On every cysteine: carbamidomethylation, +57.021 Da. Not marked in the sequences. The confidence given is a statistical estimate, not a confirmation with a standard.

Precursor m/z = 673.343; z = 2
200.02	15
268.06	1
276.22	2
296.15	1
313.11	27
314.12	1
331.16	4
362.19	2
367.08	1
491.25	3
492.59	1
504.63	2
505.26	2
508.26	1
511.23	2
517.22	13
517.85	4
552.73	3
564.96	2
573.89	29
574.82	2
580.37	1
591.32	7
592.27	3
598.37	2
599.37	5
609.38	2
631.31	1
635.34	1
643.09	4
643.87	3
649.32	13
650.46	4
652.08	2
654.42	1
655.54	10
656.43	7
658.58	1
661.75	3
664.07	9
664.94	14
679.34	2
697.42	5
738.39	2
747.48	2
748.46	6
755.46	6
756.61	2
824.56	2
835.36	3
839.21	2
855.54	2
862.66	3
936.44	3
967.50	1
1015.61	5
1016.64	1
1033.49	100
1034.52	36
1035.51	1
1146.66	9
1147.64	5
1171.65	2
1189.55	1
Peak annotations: b2 (200.02), b3 (313.11), y3 (331.16), y4 (491.25), y10²⁺ (517.22), y11²⁺ (573.89), y6 (649.32), y6 M+1 (650.46), prec-H2O²⁺ (664.07), b7 (697.42), y7 (748.46), y8 (835.36), y9 (936.44), y10 (1033.49), y10 M+1 (1034.52), y11 (1146.66), y11 M+1 (1147.64)
Best match: AQIPTSVGTCPSK (confident, 99%)
Molecular formula: C56H96N16O20S | Theoretical neutral mass: 1344.6708 Da | Intensity explained: 69% | Organism: Trypanosoma brucei | Observed mass: 1344.671 Da | Residues the ladder does not order: A1-Q2, G8-T9, P11-K13

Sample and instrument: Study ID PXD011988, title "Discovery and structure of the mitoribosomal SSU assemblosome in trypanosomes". organism=Trypanosoma brucei brucei TREU927. Affinity-purified small subunit assembly intermediate of the Trypanosoma brucei mitochondrial ribosome was analysed by LC-MS/MS to inventory mitoribosomal proteins and maturation factors. The inventory supported a cryo-EM structure. No comparison groups are designed. Conditions of this sample: strain: TREU927; material: affinity-purified mitoribosomal small subunit assembly intermediate. Cleavage enzyme: trypsin. Acquisition instrument: LTQ Orbitrap Elite. Low-resolution MS/MS; allow 0.5 m/z on fragment masses.